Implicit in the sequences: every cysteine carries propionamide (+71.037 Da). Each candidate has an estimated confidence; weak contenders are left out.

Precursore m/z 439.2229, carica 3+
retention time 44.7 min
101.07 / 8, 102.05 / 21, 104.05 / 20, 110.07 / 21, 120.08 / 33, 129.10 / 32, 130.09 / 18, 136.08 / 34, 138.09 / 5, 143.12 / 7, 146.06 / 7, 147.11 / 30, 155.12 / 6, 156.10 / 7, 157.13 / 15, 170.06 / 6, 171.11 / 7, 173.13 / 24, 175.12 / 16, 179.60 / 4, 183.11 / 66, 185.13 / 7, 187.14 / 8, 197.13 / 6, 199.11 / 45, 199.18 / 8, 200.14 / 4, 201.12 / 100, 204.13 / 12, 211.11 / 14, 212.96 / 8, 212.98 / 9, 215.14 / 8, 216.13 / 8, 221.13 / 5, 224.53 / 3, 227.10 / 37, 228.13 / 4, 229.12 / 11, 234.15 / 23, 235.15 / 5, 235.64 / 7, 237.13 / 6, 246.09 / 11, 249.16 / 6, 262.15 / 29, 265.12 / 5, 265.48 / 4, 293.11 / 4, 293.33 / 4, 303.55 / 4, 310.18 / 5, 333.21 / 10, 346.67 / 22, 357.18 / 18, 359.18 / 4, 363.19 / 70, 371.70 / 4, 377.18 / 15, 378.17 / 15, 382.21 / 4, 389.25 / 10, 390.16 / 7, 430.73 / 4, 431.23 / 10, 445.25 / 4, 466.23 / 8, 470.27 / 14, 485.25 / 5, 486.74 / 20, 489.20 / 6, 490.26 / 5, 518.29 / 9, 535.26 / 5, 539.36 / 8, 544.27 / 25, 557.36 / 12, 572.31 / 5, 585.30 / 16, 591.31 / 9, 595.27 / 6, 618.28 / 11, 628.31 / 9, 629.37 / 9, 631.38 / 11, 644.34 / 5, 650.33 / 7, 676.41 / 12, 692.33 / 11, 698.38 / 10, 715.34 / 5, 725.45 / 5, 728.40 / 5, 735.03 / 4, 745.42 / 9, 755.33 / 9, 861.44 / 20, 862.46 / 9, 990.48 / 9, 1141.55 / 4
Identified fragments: a1 = 102.05, imm H = 110.07, y1-H2O = 129.10, y1-NH3 = 130.09, imm Y = 136.08, y1 = 147.11, a2 = 201.12, b2-H2O = 211.11, y2-H2O = 216.13, b2 = 229.12, y2 = 234.15, y4 2+ = 235.64, y3 = 333.21, y9 3+ = 363.19, PEY internal = 390.16, y7 2+ = 431.23, y4 = 470.27, y8-H2O 2+ = 486.74, y9-H2O 2+ = 535.26, y9 2+ = 544.27, y5 = 585.30, b5 = 618.28, y6 = 698.38, PEYLDH internal = 755.33, y8 = 990.48
Call: EVPEYLDHVSK, probability 99%
Modified residues: none
Calculated mass: 1314.6456 Da
Precursor mass error: +1.0 ppm
Explained intensity: 41%
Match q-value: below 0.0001
Taxon: Bos taurus
Measured neutral mass: 1314.647 Da
Order not shown by the fragments: E1-V2

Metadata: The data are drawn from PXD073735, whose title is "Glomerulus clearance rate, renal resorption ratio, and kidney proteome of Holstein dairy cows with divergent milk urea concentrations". The biological material was derived from Bos taurus. Sample conditions: strain: German Holstein; material: kidney cortex and medulla; medium: total mixed ration, 15% crude protein. Peptides were produced with trypsin as the protease. MS instrument: Q Exactive HF.